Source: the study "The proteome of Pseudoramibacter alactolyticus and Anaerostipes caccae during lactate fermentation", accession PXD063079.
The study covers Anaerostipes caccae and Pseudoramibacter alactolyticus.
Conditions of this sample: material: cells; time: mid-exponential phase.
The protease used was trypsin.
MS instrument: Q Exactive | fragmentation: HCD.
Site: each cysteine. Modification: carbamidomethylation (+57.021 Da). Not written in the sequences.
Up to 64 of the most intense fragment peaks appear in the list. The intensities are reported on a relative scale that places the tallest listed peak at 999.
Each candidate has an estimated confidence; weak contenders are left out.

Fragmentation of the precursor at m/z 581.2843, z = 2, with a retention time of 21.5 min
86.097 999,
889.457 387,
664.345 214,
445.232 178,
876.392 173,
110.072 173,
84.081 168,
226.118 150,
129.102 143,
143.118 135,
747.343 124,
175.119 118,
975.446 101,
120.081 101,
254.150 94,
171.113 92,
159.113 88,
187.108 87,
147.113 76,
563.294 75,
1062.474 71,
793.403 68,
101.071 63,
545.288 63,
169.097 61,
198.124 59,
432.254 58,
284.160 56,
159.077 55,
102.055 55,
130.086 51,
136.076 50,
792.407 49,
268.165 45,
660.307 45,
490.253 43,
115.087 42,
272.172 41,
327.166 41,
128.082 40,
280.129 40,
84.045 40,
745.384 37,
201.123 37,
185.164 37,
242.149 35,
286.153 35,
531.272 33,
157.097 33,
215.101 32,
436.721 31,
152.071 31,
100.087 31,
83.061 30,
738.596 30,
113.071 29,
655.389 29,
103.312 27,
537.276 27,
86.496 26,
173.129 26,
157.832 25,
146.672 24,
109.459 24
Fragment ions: {"86.10": "immonium L/I", "876.39": "y7", "747.34": "y6", "175.12": "y1", "975.45": "y8", "159.11": "a2", "187.11": "b2", "1062.47": "y9", "545.29": "y4", "169.10": "b2-18", "102.06": "immonium E", "268.17": "b3-18", "660.31": "y5", "272.17": "y2", "84.05": "immonium E-18"}
Likeliest peptide: VSVESDLCPR [very strong]
Mods: only the fixed ones; Formula: C47H80N14O18S; Precursor error: +3.8 ppm; Share of listed intensity explained: 39%; Backbone bonds with an ion: 8 of 9; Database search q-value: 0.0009; Protein's organism: Pseudoramibacter alactolyticus
Probably mixed in: ASIPQTMAVSR [z=2] - b2 159.08, y4 432.25, y5 563.29, y6 664.35, y7 792.41, y8 889.46